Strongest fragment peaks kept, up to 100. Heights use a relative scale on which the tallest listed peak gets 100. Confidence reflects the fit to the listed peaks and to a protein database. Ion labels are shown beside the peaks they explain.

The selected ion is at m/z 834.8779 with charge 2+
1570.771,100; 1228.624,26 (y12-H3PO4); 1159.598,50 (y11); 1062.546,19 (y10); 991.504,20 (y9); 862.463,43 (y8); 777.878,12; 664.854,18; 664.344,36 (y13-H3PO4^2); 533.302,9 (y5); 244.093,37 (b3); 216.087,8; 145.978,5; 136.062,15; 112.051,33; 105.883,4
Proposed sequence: DGAVS[Phospho]PAESLESSALR (90%)
Chemical formula: C65H110N19O30P
Precursor mass error: +0.5 ppm
Intensity explained: 55%
Bonds covered: 6 of 15
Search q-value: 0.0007
From protein: Uncharacterized protein (A0A913YCD9)
Location: 1663-1678
Protein's organism: Exaiptasia diaphana
Measured neutral mass: 1667.741 Da

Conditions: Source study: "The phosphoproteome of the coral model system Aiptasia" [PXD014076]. Sample source (organism): Exaiptasia diaphana. The proteins had been digested by trypsin. Fragment m/z values are singly charged equivalents where a charge could be assigned, and as recorded otherwise.